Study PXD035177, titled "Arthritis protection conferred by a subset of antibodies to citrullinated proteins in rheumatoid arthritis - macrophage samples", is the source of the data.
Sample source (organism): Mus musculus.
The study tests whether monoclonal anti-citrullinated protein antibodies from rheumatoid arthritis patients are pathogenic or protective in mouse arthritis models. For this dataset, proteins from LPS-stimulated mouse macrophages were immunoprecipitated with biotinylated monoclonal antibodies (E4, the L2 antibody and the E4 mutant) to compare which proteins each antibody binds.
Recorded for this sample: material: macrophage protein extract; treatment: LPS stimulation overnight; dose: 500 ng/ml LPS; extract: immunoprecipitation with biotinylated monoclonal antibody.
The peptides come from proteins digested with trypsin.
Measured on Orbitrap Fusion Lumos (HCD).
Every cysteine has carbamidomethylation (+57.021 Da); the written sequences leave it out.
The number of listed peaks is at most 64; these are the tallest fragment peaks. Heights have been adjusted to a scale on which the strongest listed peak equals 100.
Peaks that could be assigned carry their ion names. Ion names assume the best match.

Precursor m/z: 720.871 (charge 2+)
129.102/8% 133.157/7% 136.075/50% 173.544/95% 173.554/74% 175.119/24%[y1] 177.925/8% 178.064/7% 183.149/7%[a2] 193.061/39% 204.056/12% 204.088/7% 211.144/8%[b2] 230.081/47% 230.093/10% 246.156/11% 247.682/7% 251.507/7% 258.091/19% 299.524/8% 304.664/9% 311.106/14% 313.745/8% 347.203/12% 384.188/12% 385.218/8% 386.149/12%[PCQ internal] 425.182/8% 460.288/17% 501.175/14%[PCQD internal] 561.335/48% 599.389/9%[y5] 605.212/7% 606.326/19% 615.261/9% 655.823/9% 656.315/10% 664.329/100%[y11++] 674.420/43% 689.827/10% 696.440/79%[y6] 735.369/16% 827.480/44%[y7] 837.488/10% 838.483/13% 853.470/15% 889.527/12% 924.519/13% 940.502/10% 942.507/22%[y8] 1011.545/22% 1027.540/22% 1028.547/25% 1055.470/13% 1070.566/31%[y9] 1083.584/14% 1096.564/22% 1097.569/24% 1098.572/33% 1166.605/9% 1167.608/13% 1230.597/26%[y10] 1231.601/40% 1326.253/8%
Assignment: IPCQDMPPTLIR, probability 0.99
Theoretical neutral mass: 1439.7265 Da
Share of listed intensity explained: 27%
From protein: V-type proton ATPase subunit a (Tcirg1, Q91W06)
Location: 353-364
Organism: Mus musculus
Neutral mass: 1439.727 Da